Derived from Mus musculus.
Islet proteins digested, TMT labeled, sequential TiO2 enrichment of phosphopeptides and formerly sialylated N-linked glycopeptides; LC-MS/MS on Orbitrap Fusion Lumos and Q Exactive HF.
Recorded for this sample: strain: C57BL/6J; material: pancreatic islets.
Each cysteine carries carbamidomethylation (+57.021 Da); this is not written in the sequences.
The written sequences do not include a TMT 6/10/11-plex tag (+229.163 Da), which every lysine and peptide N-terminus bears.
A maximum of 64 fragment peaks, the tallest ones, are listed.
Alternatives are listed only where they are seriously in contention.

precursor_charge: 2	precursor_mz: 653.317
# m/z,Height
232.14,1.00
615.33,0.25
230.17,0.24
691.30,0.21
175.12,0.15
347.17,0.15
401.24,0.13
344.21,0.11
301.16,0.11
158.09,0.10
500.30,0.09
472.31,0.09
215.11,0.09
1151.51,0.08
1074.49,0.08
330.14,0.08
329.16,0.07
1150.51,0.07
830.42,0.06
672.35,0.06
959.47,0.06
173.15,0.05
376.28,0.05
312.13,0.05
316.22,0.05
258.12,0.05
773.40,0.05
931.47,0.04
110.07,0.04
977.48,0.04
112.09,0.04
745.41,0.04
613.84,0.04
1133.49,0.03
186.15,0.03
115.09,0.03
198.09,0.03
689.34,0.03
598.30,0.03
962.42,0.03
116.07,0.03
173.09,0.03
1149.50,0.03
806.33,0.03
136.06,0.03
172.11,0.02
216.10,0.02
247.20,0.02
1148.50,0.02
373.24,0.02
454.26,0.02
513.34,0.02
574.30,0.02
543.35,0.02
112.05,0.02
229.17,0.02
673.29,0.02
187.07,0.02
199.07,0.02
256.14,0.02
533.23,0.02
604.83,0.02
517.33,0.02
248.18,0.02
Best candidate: NGVN(deam)GTGEN(deam)GR, 0.99
Molecular formula: C48[13C]4H85N16[15N]O22 | Theoretical neutral mass: 1304.6160 Da | Share of listed intensity explained: 76% | Bond coverage: 10 of 10 | Protein match: Integrin beta-1 (Itgb1, P09055) | Residues: 403-413 | Organism: Mus musculus | Observed mass: 1304.619 Da
Fragment ions: 175.12 is y1 +R, 232.14 is y2 +G, 347.17 is y3 +N(deam), 533.23 is y5 +GE, 691.30 is y7 +GT, 806.33 is y8 +N(deam), 962.42 is y10 +GV, 344.21 is b1 +N, 401.24 is b2 +G, 500.30 is b3 +V, 615.33 is b4 +N(deam), 672.35 is b5 +G, 773.40 is b6 +T, 830.42 is b7 +G, 959.47 is b8 +E, 1074.49 is b9 +N(deam), 158.09 is y1-NH3, 215.11 is y2-NH3, 329.16 is y3-H2O, 330.14 is y3-NH3, 673.29 is y7-H2O, 598.30 is b4-NH3, 316.22 is a1, 373.24 is a2, 472.31 is a3, 745.41 is a6, 931.47 is a8, 187.07 is internal-GE, 198.09 is internal-GTG-H2O, 216.10 is internal-GTG, 112.09 is R-NH3 immonium, 230.17 is intact tag